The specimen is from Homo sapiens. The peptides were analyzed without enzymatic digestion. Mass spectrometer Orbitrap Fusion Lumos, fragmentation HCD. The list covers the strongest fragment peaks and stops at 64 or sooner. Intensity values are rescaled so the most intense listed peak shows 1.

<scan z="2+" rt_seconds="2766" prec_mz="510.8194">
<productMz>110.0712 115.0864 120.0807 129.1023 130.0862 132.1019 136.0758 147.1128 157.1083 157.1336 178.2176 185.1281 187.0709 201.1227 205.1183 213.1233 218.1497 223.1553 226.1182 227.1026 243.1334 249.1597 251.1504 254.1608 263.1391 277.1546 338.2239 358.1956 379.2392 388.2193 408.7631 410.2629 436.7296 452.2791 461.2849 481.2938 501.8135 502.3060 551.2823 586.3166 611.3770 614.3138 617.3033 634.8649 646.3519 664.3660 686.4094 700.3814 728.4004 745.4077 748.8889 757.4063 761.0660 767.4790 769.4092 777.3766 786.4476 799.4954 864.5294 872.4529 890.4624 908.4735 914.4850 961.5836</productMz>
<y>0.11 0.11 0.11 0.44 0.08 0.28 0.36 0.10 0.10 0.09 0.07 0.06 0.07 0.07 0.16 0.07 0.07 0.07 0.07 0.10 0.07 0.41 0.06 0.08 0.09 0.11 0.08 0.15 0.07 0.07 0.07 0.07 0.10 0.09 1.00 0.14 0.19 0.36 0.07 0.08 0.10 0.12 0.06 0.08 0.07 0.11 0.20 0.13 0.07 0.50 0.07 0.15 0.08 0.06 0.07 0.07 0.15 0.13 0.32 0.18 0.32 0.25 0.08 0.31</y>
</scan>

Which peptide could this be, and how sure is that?
RPRPPVLSV (almost certain)

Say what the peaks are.
y2+ = 205.1183 | y6+ = 611.3770 | y7+ = 767.4790 | y8+ = 864.5294 | b2+ = 254.1608 | b3+ = 410.2629 | b7++ = 408.7631 | b8++ = 452.2791 | b6-NH3+ = 686.4094 | b7-NH3+ = 799.4954 | prec-H2O++ = 501.8135 | prec-NH3++ = 502.3060
Further peaks fit a co-eluting peptide: IYTKGTPEI/2 at m/z 511.28, with y1+ = 132.1019 | b2+ = 277.1546 | y3+ = 358.1956 | b6+ = 664.3660 | y7+ = 745.4077 | b8+ = 890.4624 | y8+ = 908.4735